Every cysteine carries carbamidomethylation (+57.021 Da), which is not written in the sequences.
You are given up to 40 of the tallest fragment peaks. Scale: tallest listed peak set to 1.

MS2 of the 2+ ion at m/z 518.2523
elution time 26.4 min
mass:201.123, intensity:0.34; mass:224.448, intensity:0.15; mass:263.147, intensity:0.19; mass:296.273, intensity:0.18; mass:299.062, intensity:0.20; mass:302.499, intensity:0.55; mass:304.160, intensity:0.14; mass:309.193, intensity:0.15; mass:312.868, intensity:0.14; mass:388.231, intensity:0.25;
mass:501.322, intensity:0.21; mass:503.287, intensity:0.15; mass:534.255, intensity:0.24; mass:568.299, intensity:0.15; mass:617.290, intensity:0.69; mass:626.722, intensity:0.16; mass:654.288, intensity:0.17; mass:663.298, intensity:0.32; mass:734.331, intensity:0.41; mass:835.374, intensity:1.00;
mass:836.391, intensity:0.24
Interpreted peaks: 304.160: y2; 534.255: y4; 663.298: y5; 734.331: y6; 835.374: y7; 201.123: b2
First choice: SLTAETEER
Confidence in the match: confident, 99%
Modifications: none; Precursor mass error: +2.0 ppm; Protein: Transforming growth factor beta receptor type 3 (TGFBR3, Q03167); Protein positions: 143-151; Species: Homo sapiens; Neutral mass: 1034.490 Da; Specificity: one end was not made by the enzyme

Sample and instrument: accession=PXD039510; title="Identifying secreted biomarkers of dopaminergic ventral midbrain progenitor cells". The sample was taken from Homo sapiens. Conditions of this sample: method: label-free LC-MS/MS, Q Exactive HF-X. Protein cleavage by trypsin. Fragmentation technique: HCD.